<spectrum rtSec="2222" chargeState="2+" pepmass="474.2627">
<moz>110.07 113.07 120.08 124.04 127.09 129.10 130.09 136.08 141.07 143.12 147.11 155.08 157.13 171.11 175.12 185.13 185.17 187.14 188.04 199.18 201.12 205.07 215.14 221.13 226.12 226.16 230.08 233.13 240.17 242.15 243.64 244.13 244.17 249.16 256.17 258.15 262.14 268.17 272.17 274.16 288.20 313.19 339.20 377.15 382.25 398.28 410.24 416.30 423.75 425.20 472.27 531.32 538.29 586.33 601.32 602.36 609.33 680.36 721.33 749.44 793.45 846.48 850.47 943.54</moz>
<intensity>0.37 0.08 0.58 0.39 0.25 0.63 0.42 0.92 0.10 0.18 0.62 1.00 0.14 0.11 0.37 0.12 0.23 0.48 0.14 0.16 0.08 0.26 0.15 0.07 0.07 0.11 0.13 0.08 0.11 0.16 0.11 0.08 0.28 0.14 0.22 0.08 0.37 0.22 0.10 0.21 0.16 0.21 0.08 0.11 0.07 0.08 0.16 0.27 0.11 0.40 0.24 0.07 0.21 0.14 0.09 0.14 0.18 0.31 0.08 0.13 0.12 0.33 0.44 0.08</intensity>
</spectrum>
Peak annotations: y1 +K (147.11); y2 +D (262.14); y3 +Y (425.20); y4 +L (538.29); y5 +A (609.33); y6 +A (680.36); y7 +I (793.45); y8 +G (850.47); b2 +PG (155.08); b3 +I (268.17); b4 +A (339.20); b5 +A (410.24); y1-H2O (129.10); y1-NH3 (130.09); y2-H2O (244.13); a2 (127.09); a3 (240.17); a5 (382.25); internal-GI-CO (143.12); internal-IA-CO (157.13); internal-GI (171.11); internal-IA (185.13); internal-GIA (242.15); internal-IAA (256.17); internal-GIAA (313.19); imm. Y (136.08)
Peptide call: PGIAALYDK
Confidence: 99%
Competing matches: none
Modified residues: none
Chemical formula: C44H70N10O13
Explained intensity: 53%
Bond coverage: 8 of 8
Observed mass: 946.511 Da
Cleavage: one end was not made by the enzyme

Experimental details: The proteins were cleaved with trypsin. Spectra were acquired by HCD fragmentation.